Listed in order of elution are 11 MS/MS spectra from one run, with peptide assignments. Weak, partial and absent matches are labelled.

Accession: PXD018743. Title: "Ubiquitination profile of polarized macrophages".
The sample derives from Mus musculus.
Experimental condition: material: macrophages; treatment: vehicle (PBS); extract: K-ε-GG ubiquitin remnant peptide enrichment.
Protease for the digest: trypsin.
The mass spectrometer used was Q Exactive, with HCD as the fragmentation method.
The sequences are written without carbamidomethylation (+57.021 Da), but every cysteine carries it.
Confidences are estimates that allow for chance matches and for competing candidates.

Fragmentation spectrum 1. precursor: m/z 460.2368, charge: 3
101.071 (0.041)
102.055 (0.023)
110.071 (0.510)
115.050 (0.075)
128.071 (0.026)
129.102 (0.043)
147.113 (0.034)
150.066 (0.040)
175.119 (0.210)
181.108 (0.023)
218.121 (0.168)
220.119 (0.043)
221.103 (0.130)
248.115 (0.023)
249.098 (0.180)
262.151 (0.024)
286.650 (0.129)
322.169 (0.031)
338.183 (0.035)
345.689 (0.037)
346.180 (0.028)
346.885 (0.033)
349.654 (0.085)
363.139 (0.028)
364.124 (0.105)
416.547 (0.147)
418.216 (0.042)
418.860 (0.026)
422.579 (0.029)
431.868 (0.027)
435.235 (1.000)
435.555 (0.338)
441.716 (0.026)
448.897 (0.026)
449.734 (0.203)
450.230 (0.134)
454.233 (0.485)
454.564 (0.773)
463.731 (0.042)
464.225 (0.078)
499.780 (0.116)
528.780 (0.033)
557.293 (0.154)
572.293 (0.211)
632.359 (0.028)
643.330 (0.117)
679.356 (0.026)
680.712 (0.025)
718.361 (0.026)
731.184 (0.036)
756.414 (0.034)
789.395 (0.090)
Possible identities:
#1 QHDK[GG]LAHPYR, 0.99
Precursor mass error: -1.2 ppm; Precursor neutral mass: 1377.689 Da
Matched peaks:
435.235,y3
454.564,parent-NH3 3+
110.071,immonium H
454.233,parent-H2O 3+
572.293,y4
175.119,y1
249.098,b2-NH3
218.121,y3 2+
557.293,y8 2+
286.650,y4 2+
643.330,y5
499.780,y7 2+
364.124,b3-NH3
789.395,b6-H2O
464.225,b7-NH3 2+
463.731,b7-H2O 2+
101.071,a1
338.183,y2
756.414,y6
322.169,y5 2+
363.139,b3-H2O
718.361,b5-H2O
248.115,b2-H2O

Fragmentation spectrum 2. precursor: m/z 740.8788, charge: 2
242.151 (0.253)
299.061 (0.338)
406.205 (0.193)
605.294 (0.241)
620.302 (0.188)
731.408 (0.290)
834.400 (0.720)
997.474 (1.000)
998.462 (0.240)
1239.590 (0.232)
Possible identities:
#1 IQK[GG]YTQSSQGAR, 0.90
Precursor mass error: +0.0 ppm; Precursor neutral mass: 1479.743 Da
Matched peaks:
997.474,y9
834.400,y8
242.151,b2
605.294,y6
1239.590,y10
406.205,K[GG]Y internal
620.302,y10 2+

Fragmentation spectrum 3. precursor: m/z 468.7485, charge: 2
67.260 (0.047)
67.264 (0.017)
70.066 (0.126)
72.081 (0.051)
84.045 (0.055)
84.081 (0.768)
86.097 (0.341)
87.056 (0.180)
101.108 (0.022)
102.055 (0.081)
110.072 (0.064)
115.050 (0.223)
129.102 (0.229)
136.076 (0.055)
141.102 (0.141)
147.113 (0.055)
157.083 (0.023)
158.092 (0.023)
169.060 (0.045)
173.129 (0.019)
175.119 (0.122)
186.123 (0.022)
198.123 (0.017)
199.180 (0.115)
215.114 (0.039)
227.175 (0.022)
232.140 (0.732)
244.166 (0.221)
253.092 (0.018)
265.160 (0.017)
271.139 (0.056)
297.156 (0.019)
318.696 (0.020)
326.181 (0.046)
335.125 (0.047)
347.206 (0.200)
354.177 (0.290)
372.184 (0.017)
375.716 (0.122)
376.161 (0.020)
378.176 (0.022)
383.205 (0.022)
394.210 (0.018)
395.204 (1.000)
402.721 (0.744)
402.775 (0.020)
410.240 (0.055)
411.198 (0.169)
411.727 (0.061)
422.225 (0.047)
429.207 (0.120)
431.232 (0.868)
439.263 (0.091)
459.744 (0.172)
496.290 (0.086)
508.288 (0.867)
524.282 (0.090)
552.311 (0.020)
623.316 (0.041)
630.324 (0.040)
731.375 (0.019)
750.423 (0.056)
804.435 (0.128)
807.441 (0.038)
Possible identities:
#1 EGK[GG]LYGR, 0.99
Precursor mass error: -0.0 ppm; Precursor neutral mass: 935.482 Da
Matched peaks:
395.204,y3
508.288,y4
232.140,y2
86.097,immonium L/I
459.744,parent-H2O 2+
411.198,b3-H2O
175.119,y1
375.716,y5 2+
429.207,b3
524.282,b4-H2O
102.055,a1
750.423,y5
84.045,immonium E-H2O
136.076,immonium Y
169.060,b2-H2O
215.114,y2-NH3
807.441,y6
158.092,y1-NH3
378.176,y3-NH3

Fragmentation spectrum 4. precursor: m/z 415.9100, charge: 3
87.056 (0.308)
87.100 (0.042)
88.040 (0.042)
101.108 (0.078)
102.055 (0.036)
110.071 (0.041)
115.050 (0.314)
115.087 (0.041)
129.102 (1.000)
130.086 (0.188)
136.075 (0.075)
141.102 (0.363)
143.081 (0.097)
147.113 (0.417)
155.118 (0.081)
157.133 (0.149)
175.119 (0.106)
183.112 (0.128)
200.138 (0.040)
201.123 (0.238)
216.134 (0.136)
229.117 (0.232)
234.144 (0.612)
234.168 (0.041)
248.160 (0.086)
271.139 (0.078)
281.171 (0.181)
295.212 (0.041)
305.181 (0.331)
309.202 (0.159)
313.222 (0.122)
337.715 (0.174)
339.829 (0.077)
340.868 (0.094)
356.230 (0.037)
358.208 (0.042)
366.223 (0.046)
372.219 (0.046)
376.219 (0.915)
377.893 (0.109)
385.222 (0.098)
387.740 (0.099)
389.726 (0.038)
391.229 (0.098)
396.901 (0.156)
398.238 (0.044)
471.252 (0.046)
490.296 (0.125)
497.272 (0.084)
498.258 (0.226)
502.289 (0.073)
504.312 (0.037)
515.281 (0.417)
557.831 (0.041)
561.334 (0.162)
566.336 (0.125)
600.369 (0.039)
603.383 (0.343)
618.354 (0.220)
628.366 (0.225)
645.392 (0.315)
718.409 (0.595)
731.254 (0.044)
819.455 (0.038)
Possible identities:
#1 KAISDLK[GG]AASK, 0.99
Precursor mass error: -0.5 ppm; Precursor neutral mass: 1244.708 Da
Matched peaks:
129.102,y1-H2O
376.219,y4
234.144,y2
515.281,b5
147.113,y1
305.181,y3
498.258,b5-NH3
628.366,b6
618.354,y5
130.086,y1-NH3
216.134,y2-H2O
183.112,b2-NH3
313.222,b3
385.222,K[GG]AA internal
497.272,b5-H2O
101.108,a1
471.252,DLK[GG] internal
366.223,y6 2+
358.208,y4-H2O
88.040,immonium D
295.212,b3-H2O
200.138,b2
600.369,a6

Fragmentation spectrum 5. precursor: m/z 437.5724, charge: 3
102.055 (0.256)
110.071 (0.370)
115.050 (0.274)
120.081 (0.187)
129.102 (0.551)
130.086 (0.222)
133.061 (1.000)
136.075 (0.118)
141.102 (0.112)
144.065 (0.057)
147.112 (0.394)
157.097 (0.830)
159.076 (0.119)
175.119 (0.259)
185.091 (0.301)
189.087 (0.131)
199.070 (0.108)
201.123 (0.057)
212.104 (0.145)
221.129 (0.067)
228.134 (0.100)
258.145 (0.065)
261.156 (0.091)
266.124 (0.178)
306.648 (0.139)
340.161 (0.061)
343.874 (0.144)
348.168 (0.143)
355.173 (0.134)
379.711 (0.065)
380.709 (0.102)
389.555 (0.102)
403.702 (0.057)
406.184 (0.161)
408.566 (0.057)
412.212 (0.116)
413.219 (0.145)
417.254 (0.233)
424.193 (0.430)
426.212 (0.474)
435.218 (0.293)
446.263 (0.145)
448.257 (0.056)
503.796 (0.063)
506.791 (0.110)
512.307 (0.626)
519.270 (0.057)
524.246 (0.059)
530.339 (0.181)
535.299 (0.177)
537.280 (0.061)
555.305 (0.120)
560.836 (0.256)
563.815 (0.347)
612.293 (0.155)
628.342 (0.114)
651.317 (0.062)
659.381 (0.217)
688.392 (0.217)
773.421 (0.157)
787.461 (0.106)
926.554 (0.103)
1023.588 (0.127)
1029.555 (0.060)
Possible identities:
#1 SPPNQVK[GG]EAVK, 0.99
Precursor mass error: -2.8 ppm; Precursor neutral mass: 1309.695 Da
Matched peaks:
157.097,a2
129.102,y1-H2O
147.112,y1
563.815,y9 2+
185.091,b2
102.055,immonium E
130.086,y1-NH3
688.392,y5
446.263,y4
555.305,y9-NH3 2+
787.461,y6
340.161,PNQ internal
1029.555,y8
524.246,b5

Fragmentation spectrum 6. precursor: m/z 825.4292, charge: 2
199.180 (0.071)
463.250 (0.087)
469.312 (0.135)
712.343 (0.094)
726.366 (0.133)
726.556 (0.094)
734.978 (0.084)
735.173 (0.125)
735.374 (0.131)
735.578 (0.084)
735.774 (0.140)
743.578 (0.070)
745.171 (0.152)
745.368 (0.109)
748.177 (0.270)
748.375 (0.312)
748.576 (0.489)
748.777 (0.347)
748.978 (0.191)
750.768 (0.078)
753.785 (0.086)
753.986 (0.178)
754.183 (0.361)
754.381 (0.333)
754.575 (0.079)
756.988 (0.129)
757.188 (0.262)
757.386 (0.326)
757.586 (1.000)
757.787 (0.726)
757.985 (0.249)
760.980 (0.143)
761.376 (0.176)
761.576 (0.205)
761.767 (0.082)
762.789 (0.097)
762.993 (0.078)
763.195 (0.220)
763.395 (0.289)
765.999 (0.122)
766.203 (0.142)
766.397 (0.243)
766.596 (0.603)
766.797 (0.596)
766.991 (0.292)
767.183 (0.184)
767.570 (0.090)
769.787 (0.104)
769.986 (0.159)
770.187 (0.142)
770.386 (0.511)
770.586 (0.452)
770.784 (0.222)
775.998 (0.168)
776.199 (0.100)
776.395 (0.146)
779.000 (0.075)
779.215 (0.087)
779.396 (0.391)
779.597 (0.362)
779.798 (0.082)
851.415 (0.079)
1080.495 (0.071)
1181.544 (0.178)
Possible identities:
#1 LLK[GG]TDNGPAYTSQK, 0.90
Precursor mass error: +1.1 ppm; Precursor neutral mass: 1648.844 Da
Matched peaks:
1181.544,y11
776.395,y7-H2O
469.312,b3
712.343,y12 2+
463.250,y4
199.180,a2
1080.495,y10

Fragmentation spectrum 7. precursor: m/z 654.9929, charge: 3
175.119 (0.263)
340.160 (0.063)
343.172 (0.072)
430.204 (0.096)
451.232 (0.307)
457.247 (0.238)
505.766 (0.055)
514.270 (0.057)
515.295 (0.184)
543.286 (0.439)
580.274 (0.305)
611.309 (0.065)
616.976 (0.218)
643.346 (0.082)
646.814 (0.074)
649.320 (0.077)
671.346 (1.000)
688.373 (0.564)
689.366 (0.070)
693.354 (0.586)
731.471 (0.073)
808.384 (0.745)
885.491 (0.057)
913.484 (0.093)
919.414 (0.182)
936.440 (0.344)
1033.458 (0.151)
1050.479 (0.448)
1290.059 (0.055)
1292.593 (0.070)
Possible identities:
#1 RADSLQK[GG]NQDLEFER, 0.99
Precursor mass error: +0.7 ppm; Precursor neutral mass: 1961.957 Da
Matched peaks:
671.346,b6
808.384,y6
693.354,y5
1050.479,y8
543.286,b5
936.440,y7
451.232,y3
580.274,y4
175.119,y1
457.247,b7 2+
515.295,a5
919.414,y7-NH3
1033.458,y8-NH3
430.204,b4
913.484,b7
649.320,parent-NH3 3+
646.814,y9 2+
343.172,b3
885.491,a7
514.270,b8 2+

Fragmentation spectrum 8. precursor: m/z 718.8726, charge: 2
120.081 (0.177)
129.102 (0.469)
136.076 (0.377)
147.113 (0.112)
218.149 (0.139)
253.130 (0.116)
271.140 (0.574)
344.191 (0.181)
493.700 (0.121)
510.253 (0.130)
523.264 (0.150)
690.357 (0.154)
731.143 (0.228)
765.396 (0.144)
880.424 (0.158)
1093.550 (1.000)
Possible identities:
#1 TK[GG]GGVDAALEYAK, 0.90
Precursor mass error: -0.0 ppm; Precursor neutral mass: 1435.731 Da
Matched peaks:
1093.550,y11
129.102,y1-H2O
136.076,immonium Y
344.191,b2
218.149,y2
510.253,y4
147.113,y1

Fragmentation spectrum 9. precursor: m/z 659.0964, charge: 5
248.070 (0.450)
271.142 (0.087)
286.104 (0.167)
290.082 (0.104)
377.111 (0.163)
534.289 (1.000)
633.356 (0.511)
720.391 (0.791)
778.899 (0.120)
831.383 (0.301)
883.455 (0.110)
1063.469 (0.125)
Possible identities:
#1 SCEAGYSPSYKEDK[GG]HFGYTSYSVSNSVK, 0.30
#2 SCEAGYSPSYK[GG]EDKHFGYTSYSVSNSVK, 0.30
#3 other, 0.40
The site of the modification is ambiguous.
Precursor neutral mass: 3290.446 Da
Matched peaks (first sequence):
534.289,y5
720.391,y7
633.356,y6
248.070,b2
377.111,b3
883.455,y8
290.082,CE internal

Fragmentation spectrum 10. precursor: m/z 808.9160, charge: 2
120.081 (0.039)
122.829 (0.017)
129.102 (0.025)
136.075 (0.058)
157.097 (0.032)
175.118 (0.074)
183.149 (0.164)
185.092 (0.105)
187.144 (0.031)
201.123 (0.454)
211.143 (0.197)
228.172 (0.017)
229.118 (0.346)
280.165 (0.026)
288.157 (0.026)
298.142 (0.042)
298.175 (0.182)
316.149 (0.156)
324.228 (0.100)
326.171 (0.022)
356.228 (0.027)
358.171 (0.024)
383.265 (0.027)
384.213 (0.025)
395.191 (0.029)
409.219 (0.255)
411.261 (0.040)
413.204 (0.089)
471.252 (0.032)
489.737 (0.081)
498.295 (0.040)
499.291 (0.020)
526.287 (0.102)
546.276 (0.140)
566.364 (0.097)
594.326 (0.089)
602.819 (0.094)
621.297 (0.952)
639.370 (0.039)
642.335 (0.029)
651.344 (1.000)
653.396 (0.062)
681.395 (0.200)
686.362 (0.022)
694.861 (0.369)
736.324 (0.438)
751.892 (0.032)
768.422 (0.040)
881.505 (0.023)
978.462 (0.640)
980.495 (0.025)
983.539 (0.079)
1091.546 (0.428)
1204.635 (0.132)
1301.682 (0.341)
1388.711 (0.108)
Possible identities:
#1 DISPLLK[GG]DPDSFR, 0.99
Precursor mass error: -1.9 ppm; Precursor neutral mass: 1615.817 Da
Matched peaks:
651.344,y10 2+
621.297,y5
978.462,y7
201.123,a2
736.324,y6
1091.546,y8
694.861,y11 2+
229.118,b2
1301.682,y10
409.219,y3
681.395,PLLK[GG]D internal
211.143,PL internal
298.175,ISP internal
183.149,PL-CO internal
316.149,b3
546.276,y8 2+
1204.635,y9
1388.711,y11
185.092,SP internal
526.287,b5
324.228,PLL internal
566.364,PLLK[GG] internal
602.819,y9 2+
413.204,b4
489.737,y7 2+
175.118,y1
298.142,b3-H2O
411.261,ISPL internal
498.295,a5
120.081,immonium F
639.370,b6
157.097,SP-CO internal
471.252,LK[GG]D internal
395.191,b4-H2O
642.335,y10-H2O 2+
356.228,LK[GG] internal
280.165,ISP-H2O internal
288.157,a3
358.171,K[GG]D internal
881.505,b7

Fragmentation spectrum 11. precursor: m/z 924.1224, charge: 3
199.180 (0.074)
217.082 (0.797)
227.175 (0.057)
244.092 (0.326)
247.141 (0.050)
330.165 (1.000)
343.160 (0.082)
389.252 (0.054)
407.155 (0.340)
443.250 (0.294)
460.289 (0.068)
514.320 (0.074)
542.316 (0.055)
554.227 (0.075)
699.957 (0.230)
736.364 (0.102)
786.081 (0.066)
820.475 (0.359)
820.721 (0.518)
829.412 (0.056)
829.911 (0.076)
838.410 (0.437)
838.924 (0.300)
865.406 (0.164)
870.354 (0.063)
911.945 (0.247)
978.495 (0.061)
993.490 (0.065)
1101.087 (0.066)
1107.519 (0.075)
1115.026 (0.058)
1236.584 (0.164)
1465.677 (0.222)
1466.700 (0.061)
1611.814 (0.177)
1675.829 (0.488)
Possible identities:
#1 SELLVDQYFPLTQEELEM[Oxidation]EAK[GG]K, 0.99
Precursor mass error: +1.3 ppm; Precursor neutral mass: 2769.345 Da
Matched peaks:
330.165,b3
217.082,b2
1675.829,y13
838.410,y13 2+
407.155,DQY internal
244.092,DQ internal
443.250,b4
911.945,y14 2+
1465.677,y11
1611.814,y13-CH4SO
865.406,y6
1236.584,y9
736.364,y5
343.160,VDQ internal
829.911,y13-NH3 2+
1107.519,y8
554.227,DQYF internal
514.320,a5
199.180,LL-CO internal
460.289,y3
993.490,y15 2+
978.495,y7
1115.026,y17 2+
227.175,LL internal
829.412,y13-H2O 2+
542.316,b5
389.252,y2